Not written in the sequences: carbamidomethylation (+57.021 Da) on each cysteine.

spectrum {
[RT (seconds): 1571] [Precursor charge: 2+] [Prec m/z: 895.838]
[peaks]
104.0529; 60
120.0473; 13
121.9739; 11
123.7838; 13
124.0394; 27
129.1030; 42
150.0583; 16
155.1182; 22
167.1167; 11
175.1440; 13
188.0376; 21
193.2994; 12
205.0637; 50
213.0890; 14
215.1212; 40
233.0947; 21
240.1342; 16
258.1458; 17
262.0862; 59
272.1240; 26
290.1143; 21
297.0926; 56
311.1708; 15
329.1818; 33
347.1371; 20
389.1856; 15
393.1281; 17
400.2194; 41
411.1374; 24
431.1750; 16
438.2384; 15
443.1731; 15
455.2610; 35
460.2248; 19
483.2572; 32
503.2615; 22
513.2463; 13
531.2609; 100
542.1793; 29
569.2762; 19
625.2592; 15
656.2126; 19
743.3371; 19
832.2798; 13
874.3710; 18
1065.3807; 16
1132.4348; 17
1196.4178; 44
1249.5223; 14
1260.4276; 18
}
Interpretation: KEAAMPDMGGM[Oxidation]GGMGGM[Oxidation]M (prob. 0.70); alternatively KEAAMPDMGGM[Oxidation]GGMGGMM[Oxidation] (prob. 0.20); alternatively KEAAMPDM[Oxidation]GGMGGMGGM[Oxidation]M (prob. 0.10)
Neutral mass: 1789.661 Da
Marked peaks (best match):
ion	m/z
y1	150.0583
y2	297.0926
y4	411.1374
y5	542.1793
y7	656.2126
y13	1260.4276
b2	258.1458
b3	329.1818
b4	400.2194
b5	531.2609
b7	743.3371
b8	874.3710
b13	1249.5223
b13²⁺	625.2592
y2-CH4SO	233.0947
y4-CH4SO	347.1371
y4-H2O	393.1281
y13-CH4SO	1196.4178
b2-H2O	240.1342
b3-H2O	311.1708
b5-H2O	513.2463
a5	503.2615
GM[Oxidation] internal	205.0637
PD internal	213.0890
GGM[Oxidation] internal	262.0862
EAA internal	272.1240
Imm-M	104.0529

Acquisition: Species listed for the study: Vibrio anguillarum and Elsinorevirus NO16. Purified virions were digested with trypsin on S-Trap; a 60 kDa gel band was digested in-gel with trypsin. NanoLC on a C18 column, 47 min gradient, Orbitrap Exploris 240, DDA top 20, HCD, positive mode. Experimental condition: material: SDS-PAGE gel band (60 kDa) of purified phage preparation; extract: in-gel trypsin digestion. The enzyme used for digestion was trypsin. Precursors were fragmented using HCD; instrument: Orbitrap Exploris 240.